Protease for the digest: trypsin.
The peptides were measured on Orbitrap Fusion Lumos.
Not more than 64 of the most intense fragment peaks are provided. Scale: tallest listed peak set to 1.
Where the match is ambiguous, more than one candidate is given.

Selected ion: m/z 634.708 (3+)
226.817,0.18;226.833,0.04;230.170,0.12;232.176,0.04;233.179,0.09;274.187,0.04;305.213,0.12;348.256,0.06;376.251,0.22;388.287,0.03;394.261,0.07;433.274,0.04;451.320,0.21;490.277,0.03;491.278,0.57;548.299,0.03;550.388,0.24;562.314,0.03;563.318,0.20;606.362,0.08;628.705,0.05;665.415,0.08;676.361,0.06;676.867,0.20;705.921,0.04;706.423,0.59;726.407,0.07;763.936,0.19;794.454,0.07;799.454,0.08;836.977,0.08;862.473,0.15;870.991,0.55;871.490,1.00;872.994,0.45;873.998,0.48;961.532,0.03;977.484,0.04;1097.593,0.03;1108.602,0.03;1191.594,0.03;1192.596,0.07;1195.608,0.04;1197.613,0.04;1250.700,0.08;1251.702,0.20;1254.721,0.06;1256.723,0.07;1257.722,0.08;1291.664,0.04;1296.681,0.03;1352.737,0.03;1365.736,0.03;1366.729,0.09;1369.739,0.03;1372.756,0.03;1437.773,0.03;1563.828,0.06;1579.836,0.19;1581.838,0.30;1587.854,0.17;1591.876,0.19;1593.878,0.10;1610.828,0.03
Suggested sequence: (tmtpro)-AN(deam)GQK(tmtpro)EDVK(tmtpro)
Confidence: very strong, 99%
Modified residues: a TMTpro tag on the N-terminus, deamidation on N2, a TMTpro tag on K5 and a TMTpro tag on K9
Molecular formula: C64[13C]21H143N15[15N]6O26
Calculated monoisotopic mass: 1901.1040 Da
Matched intensity: 32%
Bond coverage: 8 of 8
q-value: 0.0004
Protein's organism: Bdellovibrio bacteriovorus
Precursor neutral mass: 1901.102 Da
Residues the ladder does not order: none
Annotation:
ion	m/z
tag ion	305.213
a1	348.256
b1	376.251
y1	451.320
b2	491.278
b3	548.299
y2	550.388
prec-H2O^3+	628.705
y3	665.415
b4	676.361
b7^2+	676.867
y7^2+	706.423
b8^2+	726.407
y8^2+	763.936
y4	794.454
b7	1352.737